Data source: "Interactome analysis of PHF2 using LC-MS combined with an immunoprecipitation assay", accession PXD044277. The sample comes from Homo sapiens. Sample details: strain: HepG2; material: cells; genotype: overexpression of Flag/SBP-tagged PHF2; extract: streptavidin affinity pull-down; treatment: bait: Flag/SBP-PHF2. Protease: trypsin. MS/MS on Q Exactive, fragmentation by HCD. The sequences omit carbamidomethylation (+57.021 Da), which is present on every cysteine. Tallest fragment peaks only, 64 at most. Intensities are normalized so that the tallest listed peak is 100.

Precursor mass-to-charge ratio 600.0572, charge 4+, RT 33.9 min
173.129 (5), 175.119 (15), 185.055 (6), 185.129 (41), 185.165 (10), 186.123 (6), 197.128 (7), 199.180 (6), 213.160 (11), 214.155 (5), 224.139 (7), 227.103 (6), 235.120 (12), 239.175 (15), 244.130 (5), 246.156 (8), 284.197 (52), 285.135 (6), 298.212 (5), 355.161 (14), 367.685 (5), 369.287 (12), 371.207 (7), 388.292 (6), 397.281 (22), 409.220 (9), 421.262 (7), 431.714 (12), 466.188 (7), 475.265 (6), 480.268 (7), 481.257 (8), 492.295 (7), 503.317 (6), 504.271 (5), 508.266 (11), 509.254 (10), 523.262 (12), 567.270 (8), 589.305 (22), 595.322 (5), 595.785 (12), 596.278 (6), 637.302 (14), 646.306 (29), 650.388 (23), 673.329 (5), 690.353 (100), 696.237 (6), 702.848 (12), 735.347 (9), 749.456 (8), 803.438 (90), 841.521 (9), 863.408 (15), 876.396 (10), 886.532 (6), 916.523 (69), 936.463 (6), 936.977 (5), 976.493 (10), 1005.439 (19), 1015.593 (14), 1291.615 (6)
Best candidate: QLFHPEQLITGKED[Dehydrated]AANNYAR
Confidence: good
PTMs: dehydration on D14 | Calculated mass: 2396.1873 Da | Error: +5.2 ppm | Bonds covered: 12 of 20 | Neutral mass: 2396.200 Da
Ions assigned: 175.119: y1 | 246.156: y2 | 409.220: y3 | 523.262: y4 | 637.302: y5 | 876.396: y8 | 1005.439: y9 | 567.270: y10++ | 595.785: y11++ | 646.306: y12++ | 702.848: y13++ | 936.463: y17++ | 224.139: b2-H2O | 371.207: b3-H2O | 508.266: b4-H2O | 509.254: b4-NH3 | 735.347: b6-NH3 | 367.685: b6-H2O++ | 863.408: b7-NH3 | 431.714: b7-H2O++ | 976.493: b8-NH3 | 595.322: b10-H2O++ | 214.155: a2 | 355.161: internal PEQ